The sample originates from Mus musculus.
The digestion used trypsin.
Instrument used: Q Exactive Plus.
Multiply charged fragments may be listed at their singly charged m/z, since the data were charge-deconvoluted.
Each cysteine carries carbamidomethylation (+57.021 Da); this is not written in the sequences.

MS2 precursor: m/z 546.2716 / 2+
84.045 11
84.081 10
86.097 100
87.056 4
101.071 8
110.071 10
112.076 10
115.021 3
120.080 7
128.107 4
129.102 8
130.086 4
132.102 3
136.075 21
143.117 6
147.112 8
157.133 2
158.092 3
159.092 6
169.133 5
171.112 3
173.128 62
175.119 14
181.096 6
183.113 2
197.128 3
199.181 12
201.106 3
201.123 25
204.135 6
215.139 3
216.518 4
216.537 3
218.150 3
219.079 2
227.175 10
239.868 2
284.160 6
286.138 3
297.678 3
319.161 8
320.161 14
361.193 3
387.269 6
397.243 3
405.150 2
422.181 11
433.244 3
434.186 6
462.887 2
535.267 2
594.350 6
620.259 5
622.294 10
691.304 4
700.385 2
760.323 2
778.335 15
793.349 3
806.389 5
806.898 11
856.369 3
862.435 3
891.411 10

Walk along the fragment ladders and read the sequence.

Converting the precursor at m/z 546.2716 (2+) to neutral mass gives 1090.529 Da.

Start at 19.018 (water plus a proton) and follow the y series from the C-terminus:
y1 147.112: +128.094 = K
y2 204.135: +57.023 = G
y3 319.161: +115.026 = D
y4 434.186: +115.025 = D
y6 691.304: +257.118 = a gap that may be A + W, or E + K, or E + Q (this step gives no order)
y7 778.335: +87.031 = S
y8 891.411: +113.076 = L/I
Whole peptide (MH+) minus the last y ion: 200.12 = a gap that may be L/I + S, or T + V (this step gives no order)

So far the sequence reads [200.12]LS[257.118]DDGK, with masses in place of the unread parts. Each L may be isoleucine.

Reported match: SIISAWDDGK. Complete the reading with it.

The gap of 200.12 is SI, calculated 200.116.
The gap of 257.118 is AW, calculated 257.116.
Its calculated mass is 1090.529 Da, and the precursor gives 1090.529.

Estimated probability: 0.99
Peak labels: L/I immonium 86.097; a(2) 173.128; b(2) 201.123; y(7) 778.335; internal-II-CO 199.181; K-NH3 immonium 84.081; y(8) 891.411; internal-II 227.175; y(1)-H2O 129.102; y(1) 147.112; y(3) 319.161; W immonium 159.092; y(2) 204.135; y(4) 434.186; y(6) 691.304; y(1)-NH3 130.086; b(2)-H2O 183.113; y(7)-H2O 760.323